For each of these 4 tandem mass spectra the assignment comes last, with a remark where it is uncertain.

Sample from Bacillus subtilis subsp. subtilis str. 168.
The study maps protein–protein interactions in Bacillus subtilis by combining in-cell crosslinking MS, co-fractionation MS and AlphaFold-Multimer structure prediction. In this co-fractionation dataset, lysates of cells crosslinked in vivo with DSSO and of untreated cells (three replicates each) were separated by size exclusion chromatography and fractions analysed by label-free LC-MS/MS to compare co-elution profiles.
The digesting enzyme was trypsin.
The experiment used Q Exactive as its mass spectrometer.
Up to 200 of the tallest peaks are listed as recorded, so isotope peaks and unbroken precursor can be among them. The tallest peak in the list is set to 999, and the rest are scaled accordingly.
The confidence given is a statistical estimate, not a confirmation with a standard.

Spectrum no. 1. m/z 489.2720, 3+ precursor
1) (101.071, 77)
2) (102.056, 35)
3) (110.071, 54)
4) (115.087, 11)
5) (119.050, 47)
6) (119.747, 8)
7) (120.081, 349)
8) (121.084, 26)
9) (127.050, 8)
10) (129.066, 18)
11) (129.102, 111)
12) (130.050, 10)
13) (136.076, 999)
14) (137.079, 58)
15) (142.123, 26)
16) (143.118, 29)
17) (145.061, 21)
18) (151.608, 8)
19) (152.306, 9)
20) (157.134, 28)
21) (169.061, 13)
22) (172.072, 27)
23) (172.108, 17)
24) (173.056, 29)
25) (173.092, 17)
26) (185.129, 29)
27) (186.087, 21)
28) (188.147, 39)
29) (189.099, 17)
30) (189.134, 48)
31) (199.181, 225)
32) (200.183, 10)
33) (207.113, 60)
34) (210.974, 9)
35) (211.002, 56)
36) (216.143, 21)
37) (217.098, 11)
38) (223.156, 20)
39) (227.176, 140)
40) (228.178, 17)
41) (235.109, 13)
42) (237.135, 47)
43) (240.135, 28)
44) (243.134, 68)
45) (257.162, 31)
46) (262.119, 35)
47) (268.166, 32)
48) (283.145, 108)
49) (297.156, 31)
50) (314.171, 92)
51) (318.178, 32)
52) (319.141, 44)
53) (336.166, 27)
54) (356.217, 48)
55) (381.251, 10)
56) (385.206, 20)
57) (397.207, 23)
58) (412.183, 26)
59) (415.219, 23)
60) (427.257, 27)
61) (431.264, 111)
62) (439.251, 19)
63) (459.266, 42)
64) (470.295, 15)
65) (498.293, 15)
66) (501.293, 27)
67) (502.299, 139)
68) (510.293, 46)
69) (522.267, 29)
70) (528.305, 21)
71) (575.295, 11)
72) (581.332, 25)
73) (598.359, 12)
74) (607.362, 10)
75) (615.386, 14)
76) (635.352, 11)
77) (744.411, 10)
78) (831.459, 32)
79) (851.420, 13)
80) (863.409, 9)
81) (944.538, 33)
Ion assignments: y1 +R[+14.0157] (189.13); y2 +E (318.18); y3 +L (431.26); y4 +A (502.30); y5 +L (615.39); y7 +SE (831.46); y8 +I (944.54); b2 +DG (173.06); b4 +LV (385.21); b5 +H (522.27); b6 +I (635.35); b8 +SE (851.42); y1-NH3 (172.11); y5-NH3 (598.36); a2 (145.06); imm E (102.06); imm H (110.07)
Plausible peptides:
  DGLVHISELALER[+14.0157]: 0.85
Calculated mass: 1464.7936 Da | Precursor mass error: +0.4 ppm | Protein match: Polyribonucleotide nucleotidyltransferase (pnp, P50849) | Species: Bacillus subtilis

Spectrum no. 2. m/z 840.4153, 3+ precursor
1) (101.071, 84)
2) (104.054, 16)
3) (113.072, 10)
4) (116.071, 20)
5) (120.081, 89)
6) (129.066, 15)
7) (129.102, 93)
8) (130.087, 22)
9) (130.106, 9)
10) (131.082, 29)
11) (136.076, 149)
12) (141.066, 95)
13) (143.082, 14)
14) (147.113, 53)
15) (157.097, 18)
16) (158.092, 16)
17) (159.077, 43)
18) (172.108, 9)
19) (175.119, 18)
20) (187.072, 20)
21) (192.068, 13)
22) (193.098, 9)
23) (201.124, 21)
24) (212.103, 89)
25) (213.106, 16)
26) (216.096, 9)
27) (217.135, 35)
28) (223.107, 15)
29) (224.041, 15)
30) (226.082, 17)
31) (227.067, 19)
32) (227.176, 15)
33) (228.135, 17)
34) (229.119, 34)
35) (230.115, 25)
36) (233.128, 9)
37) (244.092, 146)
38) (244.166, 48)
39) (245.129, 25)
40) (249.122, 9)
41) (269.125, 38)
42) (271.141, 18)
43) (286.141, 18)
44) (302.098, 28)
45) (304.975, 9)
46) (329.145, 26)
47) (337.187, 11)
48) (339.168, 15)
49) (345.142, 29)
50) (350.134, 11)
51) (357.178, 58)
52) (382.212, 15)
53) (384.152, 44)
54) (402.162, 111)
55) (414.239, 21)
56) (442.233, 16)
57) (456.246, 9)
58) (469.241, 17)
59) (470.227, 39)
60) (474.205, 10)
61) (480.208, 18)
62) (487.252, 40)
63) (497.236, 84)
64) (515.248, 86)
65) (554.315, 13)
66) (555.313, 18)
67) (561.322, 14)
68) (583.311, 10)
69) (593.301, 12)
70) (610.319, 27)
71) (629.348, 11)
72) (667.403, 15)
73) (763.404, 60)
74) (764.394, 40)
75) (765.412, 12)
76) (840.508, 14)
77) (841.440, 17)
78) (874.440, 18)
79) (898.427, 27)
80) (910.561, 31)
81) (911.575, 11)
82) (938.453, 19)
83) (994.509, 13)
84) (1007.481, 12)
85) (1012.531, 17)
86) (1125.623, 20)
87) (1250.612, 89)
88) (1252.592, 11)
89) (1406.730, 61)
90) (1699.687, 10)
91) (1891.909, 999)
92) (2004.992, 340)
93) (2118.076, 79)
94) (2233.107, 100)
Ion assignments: y1 +R (175.12); y10 (1406.73); y15 (1891.91); y16 +L (2004.99); y17 +I (2118.08); y18 +D (2233.11); b2 +GT (159.08); b4 +QD (402.16); b5 +I (515.25); y1-NH3 (158.09); b2-H2O (141.07); b3-H2O (269.13); b4-H2O (384.15); b5-H2O (497.24); b6-H2O (610.32); b8-H2O (764.39); b12-NH3 (1252.59); a2 (131.08); a5 (487.25); GE internal (187.07); DI-CO internal (201.12); TQ-H2O internal (212.10); QD-CO internal (216.10); IM-CO internal (217.14); IL internal (227.18); DI internal (229.12); TQ internal (230.12); QD internal (244.09); IM internal (245.13); TQD internal (345.14); QDI internal (357.18); imm Q (101.07); imm M (104.05); imm F (120.08); TQ-H2O internal isotope (213.11)
Plausible peptides:
  GTQDILPGESDRWQFVE[+14.0157]QIMR: 0.20
  GTQDILPGESDR[+14.0157]WQFVEQIMR: 0.10

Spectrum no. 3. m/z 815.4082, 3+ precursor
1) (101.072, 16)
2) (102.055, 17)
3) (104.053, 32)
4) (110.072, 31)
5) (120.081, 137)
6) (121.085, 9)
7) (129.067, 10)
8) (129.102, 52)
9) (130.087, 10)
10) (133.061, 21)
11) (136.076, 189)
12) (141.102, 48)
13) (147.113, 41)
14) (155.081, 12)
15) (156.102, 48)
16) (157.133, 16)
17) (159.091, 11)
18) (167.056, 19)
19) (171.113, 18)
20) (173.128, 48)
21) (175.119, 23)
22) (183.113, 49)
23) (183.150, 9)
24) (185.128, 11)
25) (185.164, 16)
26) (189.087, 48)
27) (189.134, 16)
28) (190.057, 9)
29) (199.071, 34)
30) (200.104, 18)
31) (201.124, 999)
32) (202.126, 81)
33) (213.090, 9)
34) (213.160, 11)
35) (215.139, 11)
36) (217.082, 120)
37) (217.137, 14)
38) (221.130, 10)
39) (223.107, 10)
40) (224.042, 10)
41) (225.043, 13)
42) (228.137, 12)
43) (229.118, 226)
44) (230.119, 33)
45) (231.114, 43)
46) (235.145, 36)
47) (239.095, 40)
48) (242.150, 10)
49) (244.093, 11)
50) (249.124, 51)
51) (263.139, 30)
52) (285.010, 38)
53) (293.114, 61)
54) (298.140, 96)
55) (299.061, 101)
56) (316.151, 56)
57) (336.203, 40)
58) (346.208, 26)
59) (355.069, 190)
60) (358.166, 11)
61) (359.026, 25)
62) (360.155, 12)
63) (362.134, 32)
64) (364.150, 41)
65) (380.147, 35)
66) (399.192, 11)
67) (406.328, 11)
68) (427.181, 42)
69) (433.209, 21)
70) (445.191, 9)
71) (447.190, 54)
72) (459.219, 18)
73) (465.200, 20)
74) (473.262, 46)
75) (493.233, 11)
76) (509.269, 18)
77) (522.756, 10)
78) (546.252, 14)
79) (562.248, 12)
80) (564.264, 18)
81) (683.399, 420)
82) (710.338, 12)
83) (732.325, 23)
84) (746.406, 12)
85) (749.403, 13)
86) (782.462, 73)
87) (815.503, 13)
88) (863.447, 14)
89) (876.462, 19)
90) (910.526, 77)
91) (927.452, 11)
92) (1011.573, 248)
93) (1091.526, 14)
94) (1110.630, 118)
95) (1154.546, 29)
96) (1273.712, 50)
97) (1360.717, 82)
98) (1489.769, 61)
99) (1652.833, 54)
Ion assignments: y1 +R[+14.0157] (189.13); y2 +F (336.20); y3 +H (473.26); y5 +PL (683.40); y6 +V (782.46); y7 +Q (910.53); y8 +T (1011.57); y9 +V (1110.63); y10 +Y (1273.71); y11 +S (1360.72); y12 +E (1489.77); y13 +Y (1652.83); y14^2+ +V (876.46); b2 +DI (229.12); b3 +S (316.15); b4 +E (445.19); b3-H2O (298.14); b4-H2O (427.18); a2 (201.12); SE-CO internal (189.09); SE-H2O internal (199.07); SE internal (217.08); FT-CO internal (221.13); FT-H2O internal (231.11); VY-CO internal (235.15); FT internal (249.12); VY internal (263.14); YE internal (293.11); YES-H2O internal (362.13); SEF internal (364.15); YES internal (380.15); SEFT internal (465.20); TVYE internal (493.23); imm Q (101.07); imm E (102.06); imm H (110.07); imm F (120.08); imm Y (136.08); imm F isotope (121.09); a2 isotope (202.13); b2 isotope (230.12)
Plausible peptides:
  DISEFTVYESYVTQVPLHFR[+14.0157]: 0.85
Calculated mass: 2443.2060 Da | Precursor mass error: -1.3 ppm | Protein match: Putative phosphatase YxeH (yxeH, P54947) | Species: Bacillus subtilis

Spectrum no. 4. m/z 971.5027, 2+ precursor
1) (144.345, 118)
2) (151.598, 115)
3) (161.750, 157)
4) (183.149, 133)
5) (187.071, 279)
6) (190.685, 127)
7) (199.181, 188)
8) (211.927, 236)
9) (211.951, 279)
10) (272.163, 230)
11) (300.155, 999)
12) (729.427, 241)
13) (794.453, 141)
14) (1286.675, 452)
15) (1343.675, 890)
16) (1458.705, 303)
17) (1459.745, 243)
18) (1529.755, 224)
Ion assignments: y7 (729.43); y12 (1286.68); y13 +G (1343.68); y14 +D (1458.71); y15 +A (1529.76); b2 +GE (187.07); b3 +I (300.16); a3 (272.16)
Plausible peptides:
  GEILADGPSMELGE[+14.0157]LALGR: 0.35